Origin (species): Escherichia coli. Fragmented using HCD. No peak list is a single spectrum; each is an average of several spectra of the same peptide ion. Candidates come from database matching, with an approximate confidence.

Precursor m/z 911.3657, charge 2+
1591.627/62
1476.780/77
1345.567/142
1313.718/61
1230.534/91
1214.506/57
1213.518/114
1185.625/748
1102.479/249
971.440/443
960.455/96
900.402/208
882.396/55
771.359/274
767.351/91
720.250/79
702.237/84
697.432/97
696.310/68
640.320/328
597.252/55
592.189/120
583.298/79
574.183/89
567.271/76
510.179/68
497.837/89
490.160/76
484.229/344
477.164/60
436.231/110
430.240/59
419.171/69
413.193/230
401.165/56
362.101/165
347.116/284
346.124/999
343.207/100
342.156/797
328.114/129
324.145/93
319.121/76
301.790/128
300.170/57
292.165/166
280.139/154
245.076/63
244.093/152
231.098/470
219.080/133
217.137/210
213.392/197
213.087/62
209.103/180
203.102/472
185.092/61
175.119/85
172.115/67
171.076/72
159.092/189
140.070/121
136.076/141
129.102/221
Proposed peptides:
1. TEDMDQMAEMGVAAHW: secure, 99%
Share of listed intensity explained: 64%
Bonds covered: 13 of 15
Source protein: Bifunctional (p)ppGpp synthase/hydrolase SpoT (spoT, P0AG24)
Species: Escherichia coli
Peaks accounted for: b3 at 346.124 | y2 at 342.156 | a2 at 203.102 | b2 at 231.098 | y9 at 971.440 | y4 at 484.229 | y6 at 640.320 | y7 at 771.359 | y10 at 1102.479 | y3 at 413.193 | y8 at 900.402 | imm. W at 159.092 | internal AH at 209.103 | internal DMD at 362.101 | internal AAH at 280.139 | internal DQ at 244.093 | y12 at 1345.567 | b3-H2O at 328.114 | b5 at 592.189 | y11-NH3 at 1213.518 | y2-H2O at 324.145 | y11 at 1230.534 | b5-H2O at 574.183 | b6-H2O at 702.237 | y5 at 583.298 | b6 at 720.250 | internal DMDQ at 490.160 | internal ED at 245.076 | b2-H2O at 213.087 | y14 at 1591.627 | b4 at 477.164 | y11-NH3 13C at 1214.506 | y8-H2O at 882.396